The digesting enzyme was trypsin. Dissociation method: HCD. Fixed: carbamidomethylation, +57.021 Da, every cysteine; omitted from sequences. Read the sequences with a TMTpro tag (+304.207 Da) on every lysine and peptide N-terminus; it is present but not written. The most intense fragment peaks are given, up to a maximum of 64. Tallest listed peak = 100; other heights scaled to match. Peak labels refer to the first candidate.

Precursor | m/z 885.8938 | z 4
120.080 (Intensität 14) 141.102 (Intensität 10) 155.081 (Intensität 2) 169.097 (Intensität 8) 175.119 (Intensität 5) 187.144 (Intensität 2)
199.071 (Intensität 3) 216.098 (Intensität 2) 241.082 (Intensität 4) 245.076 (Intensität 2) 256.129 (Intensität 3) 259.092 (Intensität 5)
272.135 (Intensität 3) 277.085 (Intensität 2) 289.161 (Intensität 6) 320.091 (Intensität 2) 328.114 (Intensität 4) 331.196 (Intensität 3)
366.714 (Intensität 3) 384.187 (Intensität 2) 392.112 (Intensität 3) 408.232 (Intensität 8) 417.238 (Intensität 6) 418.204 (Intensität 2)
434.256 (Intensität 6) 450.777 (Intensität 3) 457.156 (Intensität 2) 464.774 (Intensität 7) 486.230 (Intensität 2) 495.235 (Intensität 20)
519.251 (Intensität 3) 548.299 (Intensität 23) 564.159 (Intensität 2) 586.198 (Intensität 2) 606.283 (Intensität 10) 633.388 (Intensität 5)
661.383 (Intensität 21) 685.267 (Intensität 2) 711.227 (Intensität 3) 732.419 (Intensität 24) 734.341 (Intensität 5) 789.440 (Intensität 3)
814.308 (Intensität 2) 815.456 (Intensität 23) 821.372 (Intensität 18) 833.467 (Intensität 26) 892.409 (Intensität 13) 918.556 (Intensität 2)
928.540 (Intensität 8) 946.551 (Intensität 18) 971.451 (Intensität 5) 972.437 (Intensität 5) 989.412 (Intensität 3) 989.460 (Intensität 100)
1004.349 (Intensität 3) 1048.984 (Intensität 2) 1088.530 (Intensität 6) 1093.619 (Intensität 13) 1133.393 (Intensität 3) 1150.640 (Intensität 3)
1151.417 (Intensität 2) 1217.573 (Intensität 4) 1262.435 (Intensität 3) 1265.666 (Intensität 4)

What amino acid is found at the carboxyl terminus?
Arginine (R)

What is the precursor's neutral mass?
(m/z − 1.00728) × 4 = 3539.546 Da.

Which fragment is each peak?
120.080 = immonium F; 141.102 = internal-PA-CO; 169.097 = internal-PA; 175.119 = y(1); 216.098 = internal-SQ; 241.082 = internal-EE-H2O; 245.076 = internal-ED; 256.129 = internal-PAS; 259.092 = internal-EE; 272.135 = y(2)-NH3; 277.085 = internal-M[+15.9949]E; 289.161 = y(2); 320.091 = internal-GDM[+15.9949]; 384.187 = internal-PASQ; 392.112 = internal-DM[+15.9949]E; 418.204 = y(3); 434.256 = b(1); 486.230 = y(9)-H2O 2+; 495.235 = y(9) 2+; 519.251 = y(4); 548.299 = b(2); 606.283 = y(5); 633.388 = a(3); 661.383 = b(3); 732.419 = b(4); 734.341 = y(6); 815.456 = b(5)-H2O; 821.372 = y(7); 833.467 = b(5); 892.409 = y(8); 918.556 = a(6); 928.540 = b(6)-H2O; 946.551 = b(6); 971.451 = y(9)-H2O; 972.437 = y(9)-NH3; 989.460 = y(9); 1088.530 = y(10); 1093.619 = b(7); 1150.640 = b(8); 1217.573 = y(11); 1265.666 = b(9)

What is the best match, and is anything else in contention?
1) ENLATLFGDM[+15.9949]EDLT[+79.9663]DEEEVPASQSTENR - 99%

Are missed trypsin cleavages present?
Count: 0.